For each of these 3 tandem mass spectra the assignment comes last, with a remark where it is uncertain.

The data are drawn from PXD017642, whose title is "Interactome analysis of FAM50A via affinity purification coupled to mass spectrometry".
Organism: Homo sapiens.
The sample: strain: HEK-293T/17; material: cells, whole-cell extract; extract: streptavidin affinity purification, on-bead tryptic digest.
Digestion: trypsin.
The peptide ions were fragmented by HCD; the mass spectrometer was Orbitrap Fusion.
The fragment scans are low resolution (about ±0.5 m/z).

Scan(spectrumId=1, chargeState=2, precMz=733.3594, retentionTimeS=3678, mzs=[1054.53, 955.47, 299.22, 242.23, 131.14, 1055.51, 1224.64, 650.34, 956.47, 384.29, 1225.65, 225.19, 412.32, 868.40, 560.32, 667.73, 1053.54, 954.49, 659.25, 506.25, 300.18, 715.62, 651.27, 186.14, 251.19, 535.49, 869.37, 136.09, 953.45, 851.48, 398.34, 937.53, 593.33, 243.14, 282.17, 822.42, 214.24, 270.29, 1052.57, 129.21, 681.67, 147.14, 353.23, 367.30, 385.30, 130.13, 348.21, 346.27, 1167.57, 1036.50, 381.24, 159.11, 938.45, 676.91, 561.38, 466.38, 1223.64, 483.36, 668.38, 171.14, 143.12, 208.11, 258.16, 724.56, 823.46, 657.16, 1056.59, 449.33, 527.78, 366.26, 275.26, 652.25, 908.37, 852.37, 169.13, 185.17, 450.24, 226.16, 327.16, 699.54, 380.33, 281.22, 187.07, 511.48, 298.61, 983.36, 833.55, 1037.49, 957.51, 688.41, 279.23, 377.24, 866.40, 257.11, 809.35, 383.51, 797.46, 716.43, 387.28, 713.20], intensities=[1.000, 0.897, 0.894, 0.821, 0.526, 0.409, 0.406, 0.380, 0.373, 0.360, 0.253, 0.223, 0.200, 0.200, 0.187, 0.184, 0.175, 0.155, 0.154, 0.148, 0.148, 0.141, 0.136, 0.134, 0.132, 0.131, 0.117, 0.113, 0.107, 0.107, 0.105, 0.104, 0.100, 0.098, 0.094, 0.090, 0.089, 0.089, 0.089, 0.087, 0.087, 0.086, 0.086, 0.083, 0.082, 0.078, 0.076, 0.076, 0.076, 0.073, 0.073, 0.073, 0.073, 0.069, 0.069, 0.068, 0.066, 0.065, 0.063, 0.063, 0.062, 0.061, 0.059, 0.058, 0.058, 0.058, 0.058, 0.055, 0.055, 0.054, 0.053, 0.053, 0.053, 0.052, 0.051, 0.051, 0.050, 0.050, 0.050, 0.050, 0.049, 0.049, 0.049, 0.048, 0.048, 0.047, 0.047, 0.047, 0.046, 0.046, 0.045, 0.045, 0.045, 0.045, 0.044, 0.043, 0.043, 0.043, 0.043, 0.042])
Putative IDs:
  LQGIVSW[+31.9898]GSGCAQK - 40%
  none of these - 60%
Neutral mass: 1464.704 Da
Ion assignments: 129.21: y1-H2O; 147.14: y1; 214.24: a2; 225.19: b2-NH3; 242.23: b2; 258.16: y2-NH3; 275.26: y2; 281.22: b3-H2O; 282.17: b3-NH3; 299.22: b3; 346.27: y3; 384.29: a4; 412.32: b4; 449.33: y4; 483.36: a5; 506.25: y5; 511.48: b5; 527.78: y10 2+; 593.33: y6; 650.34: y7; 651.27: y7 isotope; 676.91: y13 2+; 851.48: y8-NH3; 852.37: y8-NH3 isotope; 868.40: y8; 869.37: y8 isotope; 937.53: y9-H2O; 955.47: y9; 956.47: y9 isotope; 1036.50: y10-H2O; 1054.53: y10; 1055.51: y10 isotope; 1167.57: y11; 1224.64: y12; 1225.65: y12 isotope

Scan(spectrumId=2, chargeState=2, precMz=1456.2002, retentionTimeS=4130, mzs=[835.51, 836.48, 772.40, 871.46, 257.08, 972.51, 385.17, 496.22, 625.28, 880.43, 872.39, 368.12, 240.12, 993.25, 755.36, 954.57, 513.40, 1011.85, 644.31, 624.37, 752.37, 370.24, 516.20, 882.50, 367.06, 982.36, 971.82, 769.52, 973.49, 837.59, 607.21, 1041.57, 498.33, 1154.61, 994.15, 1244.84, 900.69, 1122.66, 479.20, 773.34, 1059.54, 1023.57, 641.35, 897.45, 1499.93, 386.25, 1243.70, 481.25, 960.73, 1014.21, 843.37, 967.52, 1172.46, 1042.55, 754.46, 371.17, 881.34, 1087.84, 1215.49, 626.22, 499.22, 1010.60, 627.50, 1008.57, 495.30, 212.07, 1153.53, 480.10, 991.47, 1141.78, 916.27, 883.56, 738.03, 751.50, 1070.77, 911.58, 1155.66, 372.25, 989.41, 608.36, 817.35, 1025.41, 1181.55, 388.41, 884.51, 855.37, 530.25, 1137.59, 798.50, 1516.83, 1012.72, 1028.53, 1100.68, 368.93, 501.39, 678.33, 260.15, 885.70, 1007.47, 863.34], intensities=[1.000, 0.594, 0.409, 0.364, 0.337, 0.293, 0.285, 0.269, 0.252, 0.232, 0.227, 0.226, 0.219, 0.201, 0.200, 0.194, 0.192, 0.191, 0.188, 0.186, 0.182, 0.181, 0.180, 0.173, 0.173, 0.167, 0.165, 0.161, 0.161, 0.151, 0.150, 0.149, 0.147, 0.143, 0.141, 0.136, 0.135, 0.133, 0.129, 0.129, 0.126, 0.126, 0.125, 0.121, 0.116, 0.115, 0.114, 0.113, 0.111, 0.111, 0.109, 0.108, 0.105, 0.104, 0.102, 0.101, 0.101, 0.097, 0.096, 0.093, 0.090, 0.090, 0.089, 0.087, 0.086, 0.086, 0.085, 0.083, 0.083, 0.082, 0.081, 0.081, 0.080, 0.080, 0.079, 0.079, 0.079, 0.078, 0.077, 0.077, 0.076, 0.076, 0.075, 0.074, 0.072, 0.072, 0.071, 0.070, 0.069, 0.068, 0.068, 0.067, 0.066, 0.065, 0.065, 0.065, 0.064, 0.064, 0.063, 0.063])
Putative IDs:
  TQHEEFVTSLAQQQQQQQQQQQQL - 99%
Elemental formula: C121H191N39O45; Mass error: +0.1 ppm; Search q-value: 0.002; Neutral mass: 2910.386 Da
Ion assignments: 212.07: b2-H2O; 260.15: y2; 367.06: b3; 370.24: y3-H2O; 388.41: y3; 479.20: b4-NH3; 496.22: b4; 498.33: y4-H2O; 516.20: y4; 607.21: b5-H2O; 625.28: b5; 626.22: b5 isotope; 644.31: y5; 754.46: b6-H2O or y6-H2O; 755.36: b6-NH3 or y6-NH3; 772.40: y6 or b6; 843.37: a7; 871.46: b7; 872.39: b7 isotope; 882.50: y7-H2O; 883.56: y7-H2O isotope; 900.69: y7; 954.57: b8-H2O; 972.51: b8; 973.49: b8 isotope; 1010.60: y8-H2O; 1028.53: y8; 1041.57: b9-H2O; 1059.54: b9; 1154.61: b10-H2O; 1172.46: b10; 1215.49: a11; 1243.70: b11

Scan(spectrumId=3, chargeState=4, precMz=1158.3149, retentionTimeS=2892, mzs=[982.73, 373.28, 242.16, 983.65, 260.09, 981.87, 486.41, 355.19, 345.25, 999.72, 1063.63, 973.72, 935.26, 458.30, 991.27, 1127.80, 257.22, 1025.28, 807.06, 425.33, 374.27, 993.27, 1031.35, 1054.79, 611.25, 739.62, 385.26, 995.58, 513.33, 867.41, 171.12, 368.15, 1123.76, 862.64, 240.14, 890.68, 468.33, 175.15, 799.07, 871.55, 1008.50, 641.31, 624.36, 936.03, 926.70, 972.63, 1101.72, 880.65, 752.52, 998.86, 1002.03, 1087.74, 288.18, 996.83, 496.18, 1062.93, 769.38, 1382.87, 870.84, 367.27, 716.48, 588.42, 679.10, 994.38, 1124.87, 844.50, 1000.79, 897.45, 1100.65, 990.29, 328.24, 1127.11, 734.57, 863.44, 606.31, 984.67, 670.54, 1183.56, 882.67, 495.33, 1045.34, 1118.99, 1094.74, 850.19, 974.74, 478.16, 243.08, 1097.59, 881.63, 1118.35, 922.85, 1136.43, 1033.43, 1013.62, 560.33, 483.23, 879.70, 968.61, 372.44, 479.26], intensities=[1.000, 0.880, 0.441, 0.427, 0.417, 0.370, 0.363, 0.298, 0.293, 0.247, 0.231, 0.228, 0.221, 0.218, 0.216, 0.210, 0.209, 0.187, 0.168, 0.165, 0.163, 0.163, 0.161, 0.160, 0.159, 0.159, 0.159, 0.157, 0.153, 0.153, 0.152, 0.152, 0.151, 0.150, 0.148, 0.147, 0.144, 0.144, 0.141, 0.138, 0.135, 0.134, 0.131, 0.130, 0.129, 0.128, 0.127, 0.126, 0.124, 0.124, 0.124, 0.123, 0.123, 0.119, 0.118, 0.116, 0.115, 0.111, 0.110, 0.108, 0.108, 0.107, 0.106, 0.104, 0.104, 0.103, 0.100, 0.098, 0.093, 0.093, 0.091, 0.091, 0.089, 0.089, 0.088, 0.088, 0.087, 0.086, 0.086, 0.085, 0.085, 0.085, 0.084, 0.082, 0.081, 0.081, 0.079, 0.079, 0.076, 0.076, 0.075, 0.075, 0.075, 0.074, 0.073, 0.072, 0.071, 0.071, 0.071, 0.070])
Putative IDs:
  STAILPEQQQQQQQQQQQQQQQQQQQQQQQQQQYHIR as its M+1 isotope - 85%
  none of these - 15%
Elemental formula: C189H302N68O69; Neutral mass: 4629.230 Da (M+1 peak)
Ion assignments: 171.12: b2-H2O; 175.15: y1; 242.16: b3-H2O; 260.09: b3; 288.18: y2; 355.19: b4-H2O; 373.28: b4; 374.27: b4 isotope; 425.33: y3; 468.33: b5-H2O; 486.41: b5; 588.42: y4; 679.10: y10 2+; 716.48: y5; 807.06: y12 2+; 844.50: y6; 922.85: y21 3+; 935.26: y14 2+; 968.61: b9; 972.63: y7; 1100.65: y8